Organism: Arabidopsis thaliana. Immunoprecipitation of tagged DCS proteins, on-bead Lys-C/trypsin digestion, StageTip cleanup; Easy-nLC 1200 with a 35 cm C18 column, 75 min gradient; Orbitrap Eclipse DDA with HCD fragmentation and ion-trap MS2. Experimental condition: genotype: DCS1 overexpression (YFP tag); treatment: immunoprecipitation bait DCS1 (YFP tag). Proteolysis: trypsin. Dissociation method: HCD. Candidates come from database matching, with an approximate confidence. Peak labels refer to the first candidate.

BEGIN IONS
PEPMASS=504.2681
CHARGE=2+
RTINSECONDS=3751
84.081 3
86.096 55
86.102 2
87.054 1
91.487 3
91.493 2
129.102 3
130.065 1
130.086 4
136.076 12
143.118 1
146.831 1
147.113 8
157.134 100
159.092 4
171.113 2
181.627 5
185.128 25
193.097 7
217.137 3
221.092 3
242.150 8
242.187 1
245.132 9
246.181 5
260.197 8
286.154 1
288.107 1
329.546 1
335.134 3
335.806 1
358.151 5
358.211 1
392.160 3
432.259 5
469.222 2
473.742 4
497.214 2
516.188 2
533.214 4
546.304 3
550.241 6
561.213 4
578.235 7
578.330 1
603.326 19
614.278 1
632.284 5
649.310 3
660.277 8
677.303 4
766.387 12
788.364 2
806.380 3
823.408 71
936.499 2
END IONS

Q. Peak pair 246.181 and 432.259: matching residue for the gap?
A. The step is 186.078; tryptophan (W) has residue mass 186.079 and matches it.

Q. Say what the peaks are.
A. 147.113 y1, 246.181 y2, 432.259 y3, 546.304 y4, 603.326 y5, 766.387 y6, 823.408 y7, 936.499 y8, 185.128 b2, 242.150 b3, 129.102 y1-H2O, 130.086 y1-NH3, 806.380 y7-NH3, 157.134 a2, 143.118 internal LG-CO, 171.113 internal LG, 193.097 internal GY-CO, 221.092 internal GY, 286.154 internal WV, 335.134 internal YGN, 358.151 internal GNW, 392.160 internal GYGN, 84.081 imm(K-NH3), 86.096 imm(L/I), 87.054 imm(N), 136.076 imm(Y), 159.092 imm(W)

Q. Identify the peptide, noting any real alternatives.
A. ALGYGNWVK - 99%

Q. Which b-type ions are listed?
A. b2 and b3.